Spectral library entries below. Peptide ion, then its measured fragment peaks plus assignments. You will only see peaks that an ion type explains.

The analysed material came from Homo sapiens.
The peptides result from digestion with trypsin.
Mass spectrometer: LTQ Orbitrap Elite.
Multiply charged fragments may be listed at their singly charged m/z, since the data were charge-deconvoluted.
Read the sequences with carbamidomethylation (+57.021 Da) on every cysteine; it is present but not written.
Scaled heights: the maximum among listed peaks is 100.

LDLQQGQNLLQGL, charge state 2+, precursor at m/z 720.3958
132.102|32(y1) 186.088|17(int QG) 189.123|26(y2) 201.123|9(a2) 228.134|8(int NL)
229.118|24(b2) 242.150|44(int LQ) 257.124|10(int QQ) 299.172|67(y3-H2O) 300.156|18(y3-NH3)
317.182|39(y3) 341.216|8(int NLL) 342.203|13(b3) 357.178|10(int DLQ) 430.266|7(y4)
452.252|7(b4-H2O) 469.277|5(int QNLL) 470.261|19(b4) 598.314|23(b5) 637.331|8(b6-H2O)
655.345|9(b6) 765.387|7(b7-H2O) 766.374|10(b7-NH3) 783.407|15(b7) 869.446|5(a8)
879.444|5(b8-H2O) 880.418|13(b8-NH3) 897.444|73(b8) 970.542|7(y9) 992.509|7(b9-H2O)
993.504|14(b9-NH3) 1010.528|100(b9) 1106.592|11(b10-NH3) 1123.615|9(b10)
Probability: 99%